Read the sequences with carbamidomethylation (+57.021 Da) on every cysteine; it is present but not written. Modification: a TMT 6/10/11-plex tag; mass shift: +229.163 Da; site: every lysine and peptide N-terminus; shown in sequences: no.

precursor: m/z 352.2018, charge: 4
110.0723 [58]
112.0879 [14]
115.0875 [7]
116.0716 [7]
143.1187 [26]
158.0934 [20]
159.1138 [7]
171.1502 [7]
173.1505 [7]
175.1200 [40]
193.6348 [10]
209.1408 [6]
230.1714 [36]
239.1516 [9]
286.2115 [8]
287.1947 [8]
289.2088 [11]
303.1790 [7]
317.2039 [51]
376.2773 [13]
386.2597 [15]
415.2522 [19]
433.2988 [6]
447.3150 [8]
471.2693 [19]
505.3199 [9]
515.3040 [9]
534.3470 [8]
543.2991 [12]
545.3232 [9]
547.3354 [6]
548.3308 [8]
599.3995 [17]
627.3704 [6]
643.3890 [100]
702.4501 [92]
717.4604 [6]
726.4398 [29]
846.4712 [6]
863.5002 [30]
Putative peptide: SPEHVRPAGAR
Chance of being right: 0.99
Elemental formula: C57[13C]4H101N20[15N]O17; Calculated monoisotopic mass: 1404.7789 Da; Cleavages seen: 7 of 10; Organism: Cupriavidus necator; Observed mass: 1404.778 Da
Fragment matches: [(175.1200, "y1"), (303.1790, "y3"), (471.2693, "y5"), (627.3704, "y6"), (726.4398, "y7"), (863.5002, "y8"), (317.2039, "b1"), (543.2991, "b3"), (158.0934, "y1-17"), (846.4712, "y8-17"), (289.2088, "a1"), (386.2597, "a2"), (515.3040, "a3"), (110.0723, "H immonium"), (112.0879, "R-17 immonium"), (230.1714, "cleaved tag")]

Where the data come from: Organism(s): Cupriavidus necator H16. The peptides come from proteins digested with trypsin. Measured on Q Exactive. Fragment peaks have been charge-reduced to 1+ wherever their charge could be determined.